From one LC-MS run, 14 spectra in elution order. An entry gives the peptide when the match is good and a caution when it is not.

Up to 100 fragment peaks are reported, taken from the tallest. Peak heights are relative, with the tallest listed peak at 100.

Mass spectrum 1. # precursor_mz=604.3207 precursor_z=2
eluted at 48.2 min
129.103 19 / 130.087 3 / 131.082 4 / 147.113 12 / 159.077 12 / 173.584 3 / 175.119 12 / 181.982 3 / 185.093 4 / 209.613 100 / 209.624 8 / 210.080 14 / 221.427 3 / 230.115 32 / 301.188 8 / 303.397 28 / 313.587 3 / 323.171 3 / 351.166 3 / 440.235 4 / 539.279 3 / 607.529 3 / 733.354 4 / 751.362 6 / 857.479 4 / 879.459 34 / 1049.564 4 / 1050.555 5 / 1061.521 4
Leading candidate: SAAVPKDQIEK, carrying a sodium ion in place of a proton (+21.982 Da) at an undetermined site
Est. probability: 80%
Could also be: SAAVKPDQIEK with a sodium ion in place of a proton (+21.982 Da); the site is not settled (prob. 10%)
The peaks leave doubt about the order of one residue pair.
Assignments (best match): 879.459 [y7], 230.115 [b3], 129.103 [y1-H2O], 159.077 [b2], 147.113 [y1], 131.082 [a2], 1049.564 [y9], 1061.521 [b10], 440.235 [y7++], 733.354 [int PKDQIE[Cation:Na]], 539.279 [y4], 130.087 [y1-NH3]

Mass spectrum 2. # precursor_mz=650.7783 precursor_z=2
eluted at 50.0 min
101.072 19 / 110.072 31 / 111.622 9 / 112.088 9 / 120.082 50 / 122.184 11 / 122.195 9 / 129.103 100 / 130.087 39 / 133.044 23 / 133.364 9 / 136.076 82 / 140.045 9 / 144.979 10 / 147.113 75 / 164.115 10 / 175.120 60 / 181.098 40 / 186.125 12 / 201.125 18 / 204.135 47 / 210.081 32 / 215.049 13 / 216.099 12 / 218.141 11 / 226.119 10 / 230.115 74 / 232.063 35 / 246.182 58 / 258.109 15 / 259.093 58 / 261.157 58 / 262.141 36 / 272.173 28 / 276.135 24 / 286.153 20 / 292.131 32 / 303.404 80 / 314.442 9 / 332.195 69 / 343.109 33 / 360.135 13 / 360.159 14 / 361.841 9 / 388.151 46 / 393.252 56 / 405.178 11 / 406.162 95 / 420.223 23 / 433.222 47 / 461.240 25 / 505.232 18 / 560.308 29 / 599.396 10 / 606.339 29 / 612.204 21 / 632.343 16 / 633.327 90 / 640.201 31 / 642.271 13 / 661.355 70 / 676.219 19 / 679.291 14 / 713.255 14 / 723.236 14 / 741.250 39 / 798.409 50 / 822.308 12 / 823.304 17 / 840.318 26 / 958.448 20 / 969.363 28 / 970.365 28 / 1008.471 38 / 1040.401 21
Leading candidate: C[Pyro-carbamidomethyl]AQC[Carbamidomethyl]HTVEAGGK
Est. probability: 75%
Could also be: none found
Assignments: 129.103 [y1-H2O], 147.113 [y1], 661.355 [y7], 332.195 [y4], 261.157 [y3], 798.409 [y8], 204.135 [y2], 130.087 [y1-NH3], 741.250 [b6], 343.109 [b3], 640.201 [b5], 110.072 [imm. H], 560.308 [y6], 970.365 [b8 iso1], 969.363 [b8], 840.318 [b7], 461.240 [y5], 133.044 [imm. C(cam)], 1040.401 [b9], 612.204 [a5], 958.448 [y9], 101.072 [imm. Q], 258.109 [int EAG], 723.236 [b6-H2O], 713.255 [a6], 360.135 [int AQC[Carbamidomethyl]], 642.271 [precursor-NH3++], 215.049 [b2], 822.308 [b7-H2O], 186.125 [y2-H2O]

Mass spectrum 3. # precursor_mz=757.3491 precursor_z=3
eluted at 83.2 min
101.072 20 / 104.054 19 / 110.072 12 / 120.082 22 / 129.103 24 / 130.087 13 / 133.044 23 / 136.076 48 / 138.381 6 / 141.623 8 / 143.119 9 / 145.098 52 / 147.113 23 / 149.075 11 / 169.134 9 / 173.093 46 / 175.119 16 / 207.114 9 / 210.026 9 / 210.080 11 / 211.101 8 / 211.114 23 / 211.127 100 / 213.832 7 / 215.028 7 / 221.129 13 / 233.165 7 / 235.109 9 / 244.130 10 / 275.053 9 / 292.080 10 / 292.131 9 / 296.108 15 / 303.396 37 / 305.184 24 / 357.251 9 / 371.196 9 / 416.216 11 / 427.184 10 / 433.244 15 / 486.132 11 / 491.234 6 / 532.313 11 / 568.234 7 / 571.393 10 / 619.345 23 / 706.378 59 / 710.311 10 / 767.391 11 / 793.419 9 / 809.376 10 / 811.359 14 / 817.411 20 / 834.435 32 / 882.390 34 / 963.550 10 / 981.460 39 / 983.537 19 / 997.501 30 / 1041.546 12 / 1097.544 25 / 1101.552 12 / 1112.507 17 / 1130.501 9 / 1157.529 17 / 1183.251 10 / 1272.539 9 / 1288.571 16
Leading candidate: TAAQC[Carbamidomethyl]AHAAVMC[Carbamidomethyl]YQSSVQGTK at M+1
Est. probability: 99%
Could also be: none found
Assignments: 706.378 [y7], 145.098 [a2], 136.076 [imm. Y], 173.093 [b2], 981.460 [b10], 882.390 [b9], 834.435 [y8], 997.501 [y9], 305.184 [y3], 129.103 [y1-H2O], 133.044 [imm. C(cam)], 619.345 [y6], 147.113 [y1], 101.072 [imm. Q], 817.411 [y8-NH3], 104.054 [imm. M], 1157.529 [y10], 1112.507 [b11], 1288.571 [y11], 433.244 [y4], 811.359 [b8], 130.087 [y1-NH3], 110.072 [imm. H], 532.313 [y5], 416.216 [y4-NH3], 292.080 [int MC[Carbamidomethyl]], 244.130 [b3], 1272.539 [b12], 292.131 [int YQ], 491.234 [b10++]

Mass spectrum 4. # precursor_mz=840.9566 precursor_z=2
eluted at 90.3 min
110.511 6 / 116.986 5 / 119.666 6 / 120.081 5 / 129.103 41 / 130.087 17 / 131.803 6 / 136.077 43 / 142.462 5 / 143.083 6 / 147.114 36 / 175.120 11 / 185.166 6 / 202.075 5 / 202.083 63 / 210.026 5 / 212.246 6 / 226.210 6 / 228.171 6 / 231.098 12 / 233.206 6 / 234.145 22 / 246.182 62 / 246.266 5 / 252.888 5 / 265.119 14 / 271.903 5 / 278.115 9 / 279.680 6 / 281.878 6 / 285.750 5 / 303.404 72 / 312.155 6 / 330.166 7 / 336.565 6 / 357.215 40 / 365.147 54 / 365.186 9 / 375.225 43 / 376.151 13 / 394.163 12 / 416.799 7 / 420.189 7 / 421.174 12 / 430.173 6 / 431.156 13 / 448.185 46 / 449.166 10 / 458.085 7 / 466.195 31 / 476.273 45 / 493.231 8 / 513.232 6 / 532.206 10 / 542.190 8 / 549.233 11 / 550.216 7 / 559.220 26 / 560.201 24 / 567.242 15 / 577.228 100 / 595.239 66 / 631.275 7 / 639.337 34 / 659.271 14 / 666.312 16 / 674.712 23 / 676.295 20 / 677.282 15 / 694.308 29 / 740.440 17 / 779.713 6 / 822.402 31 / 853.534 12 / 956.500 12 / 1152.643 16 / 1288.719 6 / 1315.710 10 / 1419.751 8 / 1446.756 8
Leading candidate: RATQVAILNANYMSK at M+1
Est. probability: 70%
Could also be: none found
Assignments: 136.077 [imm. Y], 129.103 [y1-H2O], 147.114 [y1], 234.145 [y2], 130.087 [y1-NH3], 740.440 [b7], 1152.643 [b11], 853.534 [b8], 1315.710 [b12], 365.186 [y3], 1446.756 [b13]

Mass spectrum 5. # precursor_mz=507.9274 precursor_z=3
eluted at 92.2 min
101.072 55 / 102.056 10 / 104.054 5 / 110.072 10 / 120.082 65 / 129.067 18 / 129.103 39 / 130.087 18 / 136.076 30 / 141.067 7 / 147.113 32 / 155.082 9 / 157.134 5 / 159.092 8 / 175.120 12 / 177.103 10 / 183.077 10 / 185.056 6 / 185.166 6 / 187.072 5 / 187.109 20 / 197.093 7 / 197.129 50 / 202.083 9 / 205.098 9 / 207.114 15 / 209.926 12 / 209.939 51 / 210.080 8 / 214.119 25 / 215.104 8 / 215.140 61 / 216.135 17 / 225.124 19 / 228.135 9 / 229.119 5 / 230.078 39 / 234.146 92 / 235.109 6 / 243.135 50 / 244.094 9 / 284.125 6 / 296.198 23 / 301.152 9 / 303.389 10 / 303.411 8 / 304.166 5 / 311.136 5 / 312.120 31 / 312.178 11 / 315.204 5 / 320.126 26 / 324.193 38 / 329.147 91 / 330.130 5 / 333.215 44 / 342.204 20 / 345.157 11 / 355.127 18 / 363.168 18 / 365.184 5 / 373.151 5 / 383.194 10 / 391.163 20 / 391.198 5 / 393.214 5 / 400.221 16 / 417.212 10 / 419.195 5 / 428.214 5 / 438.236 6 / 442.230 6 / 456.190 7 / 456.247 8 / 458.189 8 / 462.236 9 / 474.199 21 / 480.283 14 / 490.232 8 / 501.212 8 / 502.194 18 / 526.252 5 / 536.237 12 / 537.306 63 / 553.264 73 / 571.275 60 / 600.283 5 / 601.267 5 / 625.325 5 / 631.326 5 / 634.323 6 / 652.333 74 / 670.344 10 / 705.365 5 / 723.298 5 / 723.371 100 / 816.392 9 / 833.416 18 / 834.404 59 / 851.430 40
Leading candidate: ELVNDVQADGFVSK at M+1
Est. probability: 99%
Could also be: none found
Assignments: 723.371 [y7], 234.146 [y2], 329.147 [int VND], 652.333 [y6], 553.264 [b5-H2O], 120.082 [imm. F], 537.306 [y5], 215.140 [a2], 571.275 [b5], 834.404 [y8-NH3], 101.072 [imm. Q], 243.135 [b2], 333.215 [y3], 851.430 [y8], 129.103 [y1-H2O], 230.078 [int ND], 324.193 [b3-H2O], 147.113 [y1], 320.126 [int DGF], 214.119 [int VN], 187.109 [int VS], 391.163 [int ADGF], 342.204 [b3], 225.124 [b2-H2O], 130.087 [y1-NH3], 833.416 [y8-H2O], 216.135 [y2-H2O], 480.283 [y4], 177.103 [int GF-CO], 417.212 [y8-H2O++], 102.056 [a1], 670.344 [b6], 244.094 [int ADG], 202.083 [int ND-CO], 205.098 [int GF], 228.135 [int VQ], 215.104 [int DV], 456.247 [b4], 438.236 [b4-H2O], 442.230 [int LVND], 634.323 [y6-H2O], 304.166 [int GFV], 391.198 [int GFVS], 419.195 [int DGFV], 187.072 [int AD], 428.214 [int VNDV], 705.365 [y7-H2O], 315.204 [y3-H2O]

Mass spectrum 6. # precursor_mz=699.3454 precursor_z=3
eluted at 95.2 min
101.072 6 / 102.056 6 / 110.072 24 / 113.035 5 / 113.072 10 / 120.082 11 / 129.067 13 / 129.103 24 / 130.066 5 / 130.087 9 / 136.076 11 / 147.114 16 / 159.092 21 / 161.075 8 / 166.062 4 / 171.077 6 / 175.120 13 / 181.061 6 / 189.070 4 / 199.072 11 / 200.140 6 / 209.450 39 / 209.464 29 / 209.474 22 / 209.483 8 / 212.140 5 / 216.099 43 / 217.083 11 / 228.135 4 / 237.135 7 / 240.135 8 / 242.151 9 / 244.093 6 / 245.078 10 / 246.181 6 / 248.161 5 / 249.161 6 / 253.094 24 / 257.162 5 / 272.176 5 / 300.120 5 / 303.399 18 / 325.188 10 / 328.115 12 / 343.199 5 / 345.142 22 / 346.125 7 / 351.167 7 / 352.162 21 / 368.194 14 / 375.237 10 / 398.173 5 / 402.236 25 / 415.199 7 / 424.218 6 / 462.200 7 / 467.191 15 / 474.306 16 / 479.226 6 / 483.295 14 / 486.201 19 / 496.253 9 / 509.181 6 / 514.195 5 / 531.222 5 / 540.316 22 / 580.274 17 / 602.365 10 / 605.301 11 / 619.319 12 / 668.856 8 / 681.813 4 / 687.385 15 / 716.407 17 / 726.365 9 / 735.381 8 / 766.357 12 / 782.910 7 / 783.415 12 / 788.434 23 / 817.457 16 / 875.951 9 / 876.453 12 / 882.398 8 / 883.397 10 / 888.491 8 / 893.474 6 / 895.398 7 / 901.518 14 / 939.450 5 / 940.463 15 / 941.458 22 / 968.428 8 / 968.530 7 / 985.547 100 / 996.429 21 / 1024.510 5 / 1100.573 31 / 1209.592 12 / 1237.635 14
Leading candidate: TNEWIDVHDPATNQVVTR at M+1
Est. probability: 80%
Could also be: TN[Deamidated]EWIDVHDPATNQVVTR (prob. 10%)
A deamidated peptide is hard to tell from a heavier isotope of the unmodified one.
Assignments (best match): 985.547 [y9], 216.099 [b2], 1100.573 [y10], 110.072 [imm. H], 345.142 [b3], 352.162 [int DVH], 159.092 [imm. W], 716.407 [y6], 474.306 [y4], 817.457 [y7], 467.191 [int DVHD], 1237.635 [y11], 175.120 [y1], 783.415 [y14++ iso1], 619.319 [y11++], 328.115 [b3-NH3], 876.453 [y15++ iso1], 199.072 [b2-NH3], 375.237 [y3], 602.365 [y5], 726.365 [y13++], 875.951 [y15++], 668.856 [y12++], 888.491 [y8], 415.199 [int WID], 782.910 [y14++], 101.072 [imm. Q], 102.056 [imm. E], 531.222 [b4], 514.195 [b4-NH3]

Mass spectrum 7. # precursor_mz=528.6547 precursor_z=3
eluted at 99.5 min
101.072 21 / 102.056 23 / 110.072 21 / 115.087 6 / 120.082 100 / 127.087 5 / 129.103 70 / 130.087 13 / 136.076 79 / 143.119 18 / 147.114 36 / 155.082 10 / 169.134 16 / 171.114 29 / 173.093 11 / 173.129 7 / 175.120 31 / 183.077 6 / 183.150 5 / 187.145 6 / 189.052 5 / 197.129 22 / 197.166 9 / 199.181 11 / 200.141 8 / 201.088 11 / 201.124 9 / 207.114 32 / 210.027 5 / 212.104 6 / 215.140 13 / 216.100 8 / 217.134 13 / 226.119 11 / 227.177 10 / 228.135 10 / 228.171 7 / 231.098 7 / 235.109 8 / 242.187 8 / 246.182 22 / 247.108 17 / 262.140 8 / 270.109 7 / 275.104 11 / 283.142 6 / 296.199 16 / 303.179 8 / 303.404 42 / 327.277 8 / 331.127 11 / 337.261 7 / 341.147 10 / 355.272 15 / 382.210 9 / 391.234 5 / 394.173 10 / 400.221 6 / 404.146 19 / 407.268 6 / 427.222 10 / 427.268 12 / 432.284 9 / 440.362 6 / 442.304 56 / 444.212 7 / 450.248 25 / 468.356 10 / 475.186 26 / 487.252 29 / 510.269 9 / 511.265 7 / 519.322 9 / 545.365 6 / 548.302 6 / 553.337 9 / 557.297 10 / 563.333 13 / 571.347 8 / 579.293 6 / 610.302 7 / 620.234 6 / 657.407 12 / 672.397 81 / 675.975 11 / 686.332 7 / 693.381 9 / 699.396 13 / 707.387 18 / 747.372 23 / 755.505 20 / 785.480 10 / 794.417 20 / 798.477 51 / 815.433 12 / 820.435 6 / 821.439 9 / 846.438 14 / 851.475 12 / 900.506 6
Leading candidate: KILLTNDLTEPVVK at M+1
Est. probability: 99%
Could also be: none found
Assignments: 672.397 [y6], 129.103 [y1-H2O], 442.304 [y4], 798.477 [b7], 147.114 [y1], 102.056 [imm. E], 246.182 [y2], 296.199 [int PVV], 169.134 [b3-H2O++], 355.272 [b3], 130.087 [y1-NH3], 331.127 [int TND], 468.356 [b4], 427.222 [int TEPV], 785.480 [y7], 553.337 [y5-H2O], 327.277 [a3], 571.347 [y5], 242.187 [b2], 444.212 [int LTND], 173.129 [y3++], 228.171 [y2-H2O], 337.261 [b3-H2O], 900.506 [y8], 440.362 [a4]

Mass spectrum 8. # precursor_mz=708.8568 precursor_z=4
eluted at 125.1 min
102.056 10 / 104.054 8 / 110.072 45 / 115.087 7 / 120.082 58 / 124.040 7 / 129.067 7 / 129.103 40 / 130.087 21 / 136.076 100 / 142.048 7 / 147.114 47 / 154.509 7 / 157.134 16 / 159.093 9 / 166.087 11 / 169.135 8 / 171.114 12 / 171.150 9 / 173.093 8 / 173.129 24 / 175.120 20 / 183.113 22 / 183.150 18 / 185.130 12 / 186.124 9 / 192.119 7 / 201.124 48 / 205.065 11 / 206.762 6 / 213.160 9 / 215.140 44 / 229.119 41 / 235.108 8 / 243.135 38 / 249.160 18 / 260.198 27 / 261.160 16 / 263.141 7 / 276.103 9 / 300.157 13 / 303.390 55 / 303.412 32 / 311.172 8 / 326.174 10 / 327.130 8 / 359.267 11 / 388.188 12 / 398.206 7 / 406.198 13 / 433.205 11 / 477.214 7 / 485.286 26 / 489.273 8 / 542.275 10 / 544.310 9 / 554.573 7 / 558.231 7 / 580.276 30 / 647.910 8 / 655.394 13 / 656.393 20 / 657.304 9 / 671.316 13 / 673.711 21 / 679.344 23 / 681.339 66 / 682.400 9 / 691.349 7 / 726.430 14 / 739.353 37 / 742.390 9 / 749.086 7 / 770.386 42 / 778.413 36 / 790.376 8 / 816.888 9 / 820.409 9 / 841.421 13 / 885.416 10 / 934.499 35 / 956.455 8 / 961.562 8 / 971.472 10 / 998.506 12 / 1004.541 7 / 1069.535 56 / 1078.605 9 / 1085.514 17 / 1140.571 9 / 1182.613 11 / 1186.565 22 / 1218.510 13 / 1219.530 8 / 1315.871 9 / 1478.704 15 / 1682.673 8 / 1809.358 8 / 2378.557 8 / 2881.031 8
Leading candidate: IDFGTHVIDALATPGHTNGC[Carbamidomethyl]MTYVIK at M+1
Est. probability: 99%
Could also be: none found
Assignments: 136.076 [imm. Y], 120.082 [imm. F], 1069.535 [b10], 201.124 [a2], 147.114 [y1], 110.072 [imm. H], 770.386 [b7], 229.119 [b2], 129.103 [y1-H2O], 739.353 [y13++], 260.198 [y2], 1186.565 [y10], 130.087 [y1-NH3], 1085.514 [y9], 300.157 [int IDA], 671.316 [b6], 998.506 [b9], 359.267 [y3], 433.205 [b4], 1182.613 [b11], 971.472 [y8], 816.888 [y15-NH3++], 1140.571 [y21-H2O++], 742.390 [a7], 104.054 [imm. M]

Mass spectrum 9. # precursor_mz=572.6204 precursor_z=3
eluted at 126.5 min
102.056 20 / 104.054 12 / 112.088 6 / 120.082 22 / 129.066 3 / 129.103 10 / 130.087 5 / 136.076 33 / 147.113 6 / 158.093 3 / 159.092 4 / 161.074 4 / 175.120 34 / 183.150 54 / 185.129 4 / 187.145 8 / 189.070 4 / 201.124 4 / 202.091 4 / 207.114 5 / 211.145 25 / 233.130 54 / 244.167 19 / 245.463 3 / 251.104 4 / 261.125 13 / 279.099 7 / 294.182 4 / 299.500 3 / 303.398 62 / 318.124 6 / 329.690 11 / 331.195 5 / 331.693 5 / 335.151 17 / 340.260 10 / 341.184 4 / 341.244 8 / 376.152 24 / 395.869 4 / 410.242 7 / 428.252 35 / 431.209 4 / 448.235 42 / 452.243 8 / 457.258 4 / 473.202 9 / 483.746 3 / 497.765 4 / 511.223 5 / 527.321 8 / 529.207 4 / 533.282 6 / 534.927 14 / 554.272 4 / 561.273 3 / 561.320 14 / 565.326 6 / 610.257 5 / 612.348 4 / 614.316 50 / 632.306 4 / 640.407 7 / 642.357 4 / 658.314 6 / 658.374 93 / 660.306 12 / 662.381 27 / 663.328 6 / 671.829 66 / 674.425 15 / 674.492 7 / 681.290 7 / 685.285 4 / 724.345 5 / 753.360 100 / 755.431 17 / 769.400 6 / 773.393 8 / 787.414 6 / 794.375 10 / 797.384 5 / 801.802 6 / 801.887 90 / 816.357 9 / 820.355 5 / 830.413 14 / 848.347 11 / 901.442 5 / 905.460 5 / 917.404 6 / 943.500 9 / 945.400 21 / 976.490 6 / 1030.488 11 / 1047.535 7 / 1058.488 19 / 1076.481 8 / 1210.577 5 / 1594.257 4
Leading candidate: LPYDYAALEPIIC[Carbamidomethyl]R, carrying a sodium ion in place of a proton (+21.982 Da) at an undetermined site
Est. probability: 90%
Could also be: none found
Assignments: 753.360 [y12++], 658.374 [y5], 801.887 [y13++], 671.829 [y11++], 183.150 [a2], 233.130 [int PY-CO], 448.235 [y3], 175.120 [y1], 136.076 [imm. Y], 211.145 [b2], 102.056 [imm. E], 1058.488 [b9], 335.151 [y2], 561.320 [y4], 534.927 [y13+++], 261.125 [int PY], 329.690 [y5++], 1030.488 [a9], 816.357 [b7], 787.414 [y6], 112.088 [imm. R-NH3], 769.400 [y6-H2O], 318.124 [y2-NH3], 511.223 [b4], 431.209 [y3-NH3], 185.129 [int AL], 158.093 [y1-NH3]

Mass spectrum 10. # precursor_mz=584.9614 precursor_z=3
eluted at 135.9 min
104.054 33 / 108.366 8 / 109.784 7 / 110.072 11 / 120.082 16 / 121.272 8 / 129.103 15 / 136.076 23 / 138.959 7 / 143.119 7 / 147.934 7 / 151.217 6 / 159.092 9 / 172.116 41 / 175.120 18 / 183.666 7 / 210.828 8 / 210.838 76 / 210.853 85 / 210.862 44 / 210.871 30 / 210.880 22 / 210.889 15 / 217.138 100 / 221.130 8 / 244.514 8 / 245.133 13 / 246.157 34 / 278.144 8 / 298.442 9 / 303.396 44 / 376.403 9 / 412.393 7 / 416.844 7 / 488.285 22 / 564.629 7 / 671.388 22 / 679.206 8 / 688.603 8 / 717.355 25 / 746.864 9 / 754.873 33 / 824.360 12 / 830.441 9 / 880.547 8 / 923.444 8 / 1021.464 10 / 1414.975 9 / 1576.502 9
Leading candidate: MISQLDNVLNDLEAR plus a sodium ion in place of a proton (+21.982 Da), site not determined
Est. probability: 90%
Could also be: none found
Assignments: 217.138 [a2], 246.157 [y2], 104.054 [imm. M], 754.873 [y13++], 717.355 [y6], 488.285 [y4], 175.120 [y1], 245.133 [b2], 824.360 [b7], 830.441 [y7]

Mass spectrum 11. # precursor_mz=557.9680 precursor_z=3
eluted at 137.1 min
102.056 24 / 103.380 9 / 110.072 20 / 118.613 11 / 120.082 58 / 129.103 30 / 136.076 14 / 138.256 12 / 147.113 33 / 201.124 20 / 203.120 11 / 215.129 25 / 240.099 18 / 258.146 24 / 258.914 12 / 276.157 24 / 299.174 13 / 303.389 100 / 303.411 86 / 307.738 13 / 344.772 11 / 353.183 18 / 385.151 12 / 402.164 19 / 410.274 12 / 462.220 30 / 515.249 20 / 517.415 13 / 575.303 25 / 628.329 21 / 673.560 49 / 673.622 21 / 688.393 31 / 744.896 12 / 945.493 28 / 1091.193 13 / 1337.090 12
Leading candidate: LSGGAELVEQLLAN[Deamidated]EK
Est. probability: 98%
Could also be: none found
Assignments: 147.113 [y1], 688.393 [y6], 462.220 [y4], 129.103 [y1-H2O], 945.493 [y8], 575.303 [y5], 276.157 [y2], 102.056 [imm. E], 258.146 [b3], 628.329 [b7], 515.249 [b6], 201.124 [b2]

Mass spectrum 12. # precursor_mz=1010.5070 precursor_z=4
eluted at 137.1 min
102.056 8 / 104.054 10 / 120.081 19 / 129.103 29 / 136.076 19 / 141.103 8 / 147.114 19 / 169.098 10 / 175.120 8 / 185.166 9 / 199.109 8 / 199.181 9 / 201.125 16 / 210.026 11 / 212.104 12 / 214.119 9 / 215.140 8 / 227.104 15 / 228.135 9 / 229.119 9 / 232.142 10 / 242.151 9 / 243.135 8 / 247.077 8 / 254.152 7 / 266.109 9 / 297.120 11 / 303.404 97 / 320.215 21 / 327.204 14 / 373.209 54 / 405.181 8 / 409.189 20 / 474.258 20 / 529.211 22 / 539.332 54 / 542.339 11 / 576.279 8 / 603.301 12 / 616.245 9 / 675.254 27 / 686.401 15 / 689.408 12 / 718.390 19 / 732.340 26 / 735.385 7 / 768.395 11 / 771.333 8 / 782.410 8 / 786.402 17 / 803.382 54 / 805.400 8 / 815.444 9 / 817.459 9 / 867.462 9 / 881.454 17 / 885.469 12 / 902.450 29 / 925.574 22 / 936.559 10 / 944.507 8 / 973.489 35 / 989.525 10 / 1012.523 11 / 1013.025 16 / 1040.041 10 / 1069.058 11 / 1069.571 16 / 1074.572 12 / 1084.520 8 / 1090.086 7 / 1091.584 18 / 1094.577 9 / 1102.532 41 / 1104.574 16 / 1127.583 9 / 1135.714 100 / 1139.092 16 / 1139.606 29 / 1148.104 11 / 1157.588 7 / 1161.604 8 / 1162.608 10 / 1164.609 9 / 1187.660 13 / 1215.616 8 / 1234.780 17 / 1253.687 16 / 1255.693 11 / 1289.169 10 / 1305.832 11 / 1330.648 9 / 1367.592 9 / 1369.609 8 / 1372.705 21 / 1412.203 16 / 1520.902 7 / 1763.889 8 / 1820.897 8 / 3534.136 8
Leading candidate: ETYLC[Carbamidomethyl]ILLDREHNGPVLIASPAGGMDIEAVAEETPEK at M+1
Est. probability: 90%
Could also be: none found
Assignments: 803.382 [y7], 373.209 [y3], 1102.532 [y10], 973.489 [y9], 902.450 [y8], 129.103 [y1-H2O], 732.340 [y6], 529.211 [int PAGGMD], 474.258 [y4], 147.114 [y1], 136.076 [imm. Y], 1013.025 [b17++ iso1], 1139.092 [b20-H2O++], 1104.574 [b19++], 1412.203 [b26++], 603.301 [y5], 1148.104 [b20++], 1069.058 [b18++], 1012.523 [b17++], 104.054 [imm. M], 1289.169 [b24++], 229.119 [y4-NH3++], 242.151 [int AVA], 1330.648 [y12], 1084.520 [y10-H2O], 1215.616 [y11], 102.056 [a1], 254.152 [int GPV]

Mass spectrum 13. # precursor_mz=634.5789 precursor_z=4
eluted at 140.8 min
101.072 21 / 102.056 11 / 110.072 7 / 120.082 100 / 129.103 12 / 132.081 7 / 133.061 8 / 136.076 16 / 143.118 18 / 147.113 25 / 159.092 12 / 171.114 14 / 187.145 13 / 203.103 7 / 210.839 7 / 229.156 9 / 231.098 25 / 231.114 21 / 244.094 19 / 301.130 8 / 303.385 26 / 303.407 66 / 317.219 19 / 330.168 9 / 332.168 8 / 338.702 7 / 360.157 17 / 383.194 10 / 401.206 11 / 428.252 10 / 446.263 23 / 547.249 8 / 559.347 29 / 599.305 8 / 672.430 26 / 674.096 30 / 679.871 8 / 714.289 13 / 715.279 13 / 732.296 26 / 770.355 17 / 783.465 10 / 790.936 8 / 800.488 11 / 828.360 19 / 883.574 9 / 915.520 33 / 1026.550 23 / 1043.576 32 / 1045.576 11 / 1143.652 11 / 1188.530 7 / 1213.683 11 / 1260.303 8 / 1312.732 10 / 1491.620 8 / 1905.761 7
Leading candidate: WNTDNTLFTEVAVQDQLLEGLK at M+1
Est. probability: 99%
Could also be: none found
Assignments: 120.082 [imm. F], 915.520 [y8], 1043.576 [y9], 559.347 [y5], 732.296 [b6], 672.430 [y6], 147.113 [y1], 231.098 [int TE], 1026.550 [y9-NH3], 446.263 [y4], 101.072 [imm. Q], 244.094 [int QD], 317.219 [y3], 828.360 [b7-NH3], 143.118 [int VA-CO], 171.114 [int VA], 714.289 [b6-H2O], 159.092 [imm. W], 129.103 [y1-H2O], 1213.683 [y11], 102.056 [imm. E], 800.488 [y7], 401.206 [int TEVA], 428.252 [y4-H2O], 783.465 [y7-NH3], 330.168 [int TEV], 301.130 [b2], 203.103 [int TE-CO]

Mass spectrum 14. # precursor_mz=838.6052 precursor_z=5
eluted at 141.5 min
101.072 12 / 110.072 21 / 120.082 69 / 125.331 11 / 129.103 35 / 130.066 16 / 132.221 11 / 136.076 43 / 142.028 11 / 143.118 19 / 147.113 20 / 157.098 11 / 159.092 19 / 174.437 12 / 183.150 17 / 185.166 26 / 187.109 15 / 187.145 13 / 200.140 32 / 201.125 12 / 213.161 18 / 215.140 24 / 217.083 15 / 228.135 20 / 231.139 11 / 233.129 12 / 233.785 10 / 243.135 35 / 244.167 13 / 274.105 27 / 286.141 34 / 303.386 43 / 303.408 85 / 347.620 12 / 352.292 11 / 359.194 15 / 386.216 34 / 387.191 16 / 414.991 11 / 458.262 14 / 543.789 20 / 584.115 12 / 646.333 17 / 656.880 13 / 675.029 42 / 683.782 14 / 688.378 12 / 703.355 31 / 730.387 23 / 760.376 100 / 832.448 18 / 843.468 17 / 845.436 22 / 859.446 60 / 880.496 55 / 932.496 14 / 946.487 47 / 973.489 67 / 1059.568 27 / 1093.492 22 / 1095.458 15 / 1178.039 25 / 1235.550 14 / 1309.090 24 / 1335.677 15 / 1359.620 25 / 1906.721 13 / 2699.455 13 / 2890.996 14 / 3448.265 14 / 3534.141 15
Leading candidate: RGATPYGGVNLTDGIVFDGLWDVYNKFHMGNC[Carbamidomethyl]AENTAK at M+1
Est. probability: 90%
Could also be: none found
Assignments: 760.376 [b8], 120.082 [imm. F], 973.489 [b10], 859.446 [b9], 136.076 [imm. Y], 129.103 [y1-H2O], 286.141 [int DGI], 386.216 [b4], 200.140 [y2-H2O], 703.355 [b7], 274.105 [int TDG], 1178.039 [y20++], 1309.090 [y22++], 110.072 [imm. H], 147.113 [y1], 543.789 [b11++], 159.092 [imm. W], 646.333 [b6], 387.191 [int LTDG], 1095.458 [y10], 1235.550 [y21++], 201.125 [y2-NH3]

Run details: organism=Drosophila melanogaster. The peptides come from proteins digested with trypsin. Ions fragmented via HCD.